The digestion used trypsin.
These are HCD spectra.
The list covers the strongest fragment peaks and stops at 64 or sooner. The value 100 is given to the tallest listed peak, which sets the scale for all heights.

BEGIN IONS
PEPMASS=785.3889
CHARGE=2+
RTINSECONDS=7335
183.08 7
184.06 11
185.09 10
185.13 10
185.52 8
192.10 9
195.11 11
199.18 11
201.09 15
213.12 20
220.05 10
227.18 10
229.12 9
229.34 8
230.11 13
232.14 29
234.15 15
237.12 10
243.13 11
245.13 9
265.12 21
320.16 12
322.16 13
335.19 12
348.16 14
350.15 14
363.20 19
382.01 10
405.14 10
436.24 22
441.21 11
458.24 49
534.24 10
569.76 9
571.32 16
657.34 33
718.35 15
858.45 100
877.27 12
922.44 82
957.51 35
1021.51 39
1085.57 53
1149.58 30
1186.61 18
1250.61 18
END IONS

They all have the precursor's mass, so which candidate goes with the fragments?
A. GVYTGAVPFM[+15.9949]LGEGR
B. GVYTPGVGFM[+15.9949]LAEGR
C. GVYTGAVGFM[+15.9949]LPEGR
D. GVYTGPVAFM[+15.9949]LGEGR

Choice C (GVYTGAVGFM[+15.9949]LPEGR). Match counts for b and y ions: 6 for A, 4 for B, 9 for C and 4 for D.

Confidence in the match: 99%
Labelled peaks: internal-TGA (230.11), y2+ (232.14), b3+ (320.16), y4-NH3+ (441.21), y4+ (458.24), y5+ (571.32), y6+ (718.35), y8-CH4SO+ (858.45), y8+ (922.44), y9-CH4SO+ (957.51), y9+ (1021.51), y11-CH4SO+ (1085.57), y11+ (1149.58), y12+ (1250.61)